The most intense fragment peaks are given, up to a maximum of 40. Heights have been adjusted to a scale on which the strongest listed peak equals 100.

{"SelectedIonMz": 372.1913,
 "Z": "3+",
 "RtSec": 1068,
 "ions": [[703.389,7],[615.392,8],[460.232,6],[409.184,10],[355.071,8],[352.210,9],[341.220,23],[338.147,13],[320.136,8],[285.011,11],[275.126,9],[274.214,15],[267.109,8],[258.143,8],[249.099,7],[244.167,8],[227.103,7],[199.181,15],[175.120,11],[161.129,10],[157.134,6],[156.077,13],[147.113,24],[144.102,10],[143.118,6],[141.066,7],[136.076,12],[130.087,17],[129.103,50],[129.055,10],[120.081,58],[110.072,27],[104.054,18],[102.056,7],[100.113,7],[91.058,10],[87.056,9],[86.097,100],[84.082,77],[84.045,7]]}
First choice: EHAAVFSPEK
Conf.: very strong, 99%
Modifications: none
Formula: C50H75N13O16
Monoisotopic mass: 1113.5455 Da
Precursor mass error: +5.9 ppm
Explained intensity: 48%
Bonds covered: 4 of 9
From protein: Uncharacterized protein (KsCSTR_19130, Q1Q2F2)
Position in protein: 30-39
Organism: Kuenenia stuttgartiensis
Precursor neutral mass: 1113.552 Da
Stretches of unproven order: E1-H2, V5-E9
Peak assignments: 147.113 = y1+ +K | 267.109 = b2+ +EH | 338.147 = b3+ +A | 409.184 = b4+ +A | 129.103 = y1-H2O+ | 130.087 = y1-NH3+ | 258.143 = y2-H2O+ | 249.099 = b2-H2O+ | 320.136 = b3-H2O+ | 102.056 = a1+ | 84.045 = Imm-E-H2O | 84.082 = Imm-K-NH3 | 110.072 = Imm-H | 120.081 = Imm-F

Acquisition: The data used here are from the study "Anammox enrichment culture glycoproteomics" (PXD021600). The study's record names Candidatus Kuenenia stuttgartensis and Candidatus Brocadia sapporoensis. Sample conditions: material: enrichment culture biomass. The protein sample was treated with trypsin for digestion. For these measurements the instrument was Q Exactive and fragmentation was done by HCD.